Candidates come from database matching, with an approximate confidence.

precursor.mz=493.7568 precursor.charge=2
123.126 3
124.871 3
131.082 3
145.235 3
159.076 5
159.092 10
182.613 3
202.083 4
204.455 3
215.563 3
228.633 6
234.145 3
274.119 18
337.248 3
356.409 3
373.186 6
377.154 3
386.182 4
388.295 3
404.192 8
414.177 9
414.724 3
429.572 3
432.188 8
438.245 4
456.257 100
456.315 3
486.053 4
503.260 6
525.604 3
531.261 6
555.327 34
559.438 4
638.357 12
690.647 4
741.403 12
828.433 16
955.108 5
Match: SASWVPPSR (99%)
PTMs: none
Chemical formula: C44H67N13O13
Calculated mass: 985.4981 Da
Mass error: +0.9 ppm
Matched intensity: 76%
Backbone bonds with an ion: 4 of 8
Observed mass: 985.499 Da
Residues whose order the peaks leave open: S1-A2, P6-R9
Labelled peaks: 131.082 -> a2, 159.076 -> b2, 159.092 -> W immonium, 228.633 -> y4^2, 274.119 -> internal-SW, 373.186 -> internal-SWV, 404.192 -> a4, 414.177 -> b4-18, 414.724 -> y7^2, 432.188 -> b4, 438.245 -> y4-18, 456.257 -> y4, 503.260 -> a5, 531.261 -> b5, 555.327 -> y5, 741.403 -> y6, 828.433 -> y7

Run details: Species: Saccharomyces cerevisiae. Sample conditions: material: mitochondria (mitoplasts); genotype: wild type; extract: anti-succinyllysine enrichment. Cleavage enzyme: trypsin. The instrument was LTQ Orbitrap Elite, and the fragmentation method was HCD.